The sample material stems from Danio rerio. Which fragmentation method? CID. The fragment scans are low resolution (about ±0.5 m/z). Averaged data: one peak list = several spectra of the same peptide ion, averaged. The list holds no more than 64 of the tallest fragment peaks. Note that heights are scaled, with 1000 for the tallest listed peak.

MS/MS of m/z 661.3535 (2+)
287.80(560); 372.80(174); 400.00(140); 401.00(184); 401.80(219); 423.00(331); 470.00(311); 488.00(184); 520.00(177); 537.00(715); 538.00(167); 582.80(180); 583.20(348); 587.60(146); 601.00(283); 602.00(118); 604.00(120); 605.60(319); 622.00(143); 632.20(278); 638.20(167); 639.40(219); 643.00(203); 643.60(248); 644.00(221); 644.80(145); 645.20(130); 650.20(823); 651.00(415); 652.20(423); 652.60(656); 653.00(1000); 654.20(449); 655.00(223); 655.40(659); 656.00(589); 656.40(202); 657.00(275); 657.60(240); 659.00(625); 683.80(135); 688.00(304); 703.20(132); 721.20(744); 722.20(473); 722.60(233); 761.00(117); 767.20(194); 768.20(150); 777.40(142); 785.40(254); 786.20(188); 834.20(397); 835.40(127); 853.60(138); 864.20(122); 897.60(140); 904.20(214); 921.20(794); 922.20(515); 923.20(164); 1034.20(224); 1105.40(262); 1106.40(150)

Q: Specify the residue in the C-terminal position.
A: That is lysine (K).

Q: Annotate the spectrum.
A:
423.00 → y3 +EFK
537.00 → y4 +N
650.20 → y5 +L
721.20 → y6 +A
834.20 → y7 +I
921.20 → y8 +S
1034.20 → y9 +I
1105.40 → y10 +A
287.80 → b3 +SEA
401.00 → b4 +I
488.00 → b5 +S
601.00 → b6 +I
785.40 → b8 +AL
520.00 → y4-NH3
632.20 → y5-H2O
904.20 → y8-NH3
470.00 → b5-H2O
767.20 → b8-H2O
652.20 → precursor-H2O++
538.00 → y4 iso1
602.00 → b6 iso1
922.20 → y8 iso1
1106.40 → y10 iso1

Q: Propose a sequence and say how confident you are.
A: SEAISIALNEFK [0.99]

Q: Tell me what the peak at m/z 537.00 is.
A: The ion y4 gives the peak at m/z 537.00; it corresponds to the last 4 residues (NEFK), charge 1+.